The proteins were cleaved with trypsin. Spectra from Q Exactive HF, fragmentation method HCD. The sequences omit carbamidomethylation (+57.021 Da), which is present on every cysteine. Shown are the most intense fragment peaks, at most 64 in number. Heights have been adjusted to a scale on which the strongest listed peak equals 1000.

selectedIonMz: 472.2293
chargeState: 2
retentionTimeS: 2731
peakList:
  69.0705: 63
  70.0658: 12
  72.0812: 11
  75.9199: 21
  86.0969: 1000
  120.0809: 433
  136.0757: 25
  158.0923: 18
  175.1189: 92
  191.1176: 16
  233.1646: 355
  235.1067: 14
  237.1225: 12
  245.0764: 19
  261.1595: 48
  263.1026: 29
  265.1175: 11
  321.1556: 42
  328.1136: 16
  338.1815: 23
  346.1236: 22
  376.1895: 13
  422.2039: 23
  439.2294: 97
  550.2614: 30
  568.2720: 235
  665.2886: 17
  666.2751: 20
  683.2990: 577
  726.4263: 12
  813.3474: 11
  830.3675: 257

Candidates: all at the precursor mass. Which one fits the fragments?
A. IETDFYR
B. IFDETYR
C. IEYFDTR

Option B, IFDETYR. b and y ion matches: 3 for A, 8 for B and 2 for C.

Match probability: 99%
Peak annotations: 86.10 = immonium L/I, 120.08 = immonium F, 136.08 = immonium Y, 158.09 = y1-NH3, 175.12 = y1, 233.16 = a2, 235.11 = internal-FD-CO, 237.12 = internal-TY-CO, 245.08 = internal-DE, 261.16 = b2, 263.10 = internal-FD, 265.12 = internal-TY, 321.16 = y2-NH3, 328.11 = internal-DET-H2O, 338.18 = y2, 346.12 = internal-DET, 376.19 = b3, 422.20 = y3-NH3, 439.23 = y3, 550.26 = y4-H2O, 568.27 = y4, 665.29 = y5-H2O, 666.28 = y5-NH3, 683.30 = y5, 813.35 = y6-NH3, 830.37 = y6